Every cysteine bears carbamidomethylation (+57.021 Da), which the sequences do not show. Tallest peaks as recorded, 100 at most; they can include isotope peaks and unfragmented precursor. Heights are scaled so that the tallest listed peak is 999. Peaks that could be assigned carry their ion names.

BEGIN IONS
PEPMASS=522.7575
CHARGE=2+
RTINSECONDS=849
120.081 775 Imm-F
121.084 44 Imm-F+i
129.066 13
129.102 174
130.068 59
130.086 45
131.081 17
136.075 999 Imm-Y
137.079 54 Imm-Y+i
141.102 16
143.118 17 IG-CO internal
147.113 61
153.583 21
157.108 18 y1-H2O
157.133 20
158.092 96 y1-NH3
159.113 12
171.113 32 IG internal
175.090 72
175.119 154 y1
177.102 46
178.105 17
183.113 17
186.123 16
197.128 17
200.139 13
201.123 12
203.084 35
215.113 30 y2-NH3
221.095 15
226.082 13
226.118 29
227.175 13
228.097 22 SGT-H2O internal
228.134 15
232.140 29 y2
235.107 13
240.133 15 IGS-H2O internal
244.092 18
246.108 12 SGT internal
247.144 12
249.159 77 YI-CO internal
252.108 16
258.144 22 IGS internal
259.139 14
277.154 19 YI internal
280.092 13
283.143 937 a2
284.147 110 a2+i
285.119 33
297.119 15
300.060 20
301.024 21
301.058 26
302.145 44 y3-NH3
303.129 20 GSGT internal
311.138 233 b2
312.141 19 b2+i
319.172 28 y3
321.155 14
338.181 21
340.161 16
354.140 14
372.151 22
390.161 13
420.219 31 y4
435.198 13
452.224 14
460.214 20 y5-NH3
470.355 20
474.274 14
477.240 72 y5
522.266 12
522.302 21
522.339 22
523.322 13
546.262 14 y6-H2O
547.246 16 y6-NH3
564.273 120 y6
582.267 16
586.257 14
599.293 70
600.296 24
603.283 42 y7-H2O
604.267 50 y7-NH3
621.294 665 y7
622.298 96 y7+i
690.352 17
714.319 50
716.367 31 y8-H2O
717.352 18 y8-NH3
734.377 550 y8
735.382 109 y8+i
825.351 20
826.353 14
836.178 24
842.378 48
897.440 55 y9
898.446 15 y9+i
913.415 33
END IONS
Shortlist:
1. FYIGSGTSGR | 99%
Modified residues: none | Calculated monoisotopic mass: 1043.5036 Da | Precursor mass error: -3.0 ppm | Share of listed intensity explained: 79% | Cleavages seen: 9 of 9 | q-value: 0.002 | Measured neutral mass: 1043.500 Da | Specificity: one end was not made by the enzyme

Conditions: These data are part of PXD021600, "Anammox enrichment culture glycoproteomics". Species listed for the study: Candidatus Kuenenia stuttgartensis and Candidatus Brocadia sapporoensis. Conditions of this sample: material: enrichment culture biomass. Protease used: trypsin. Fragmentation was carried out by HCD, with Q Exactive as the instrument.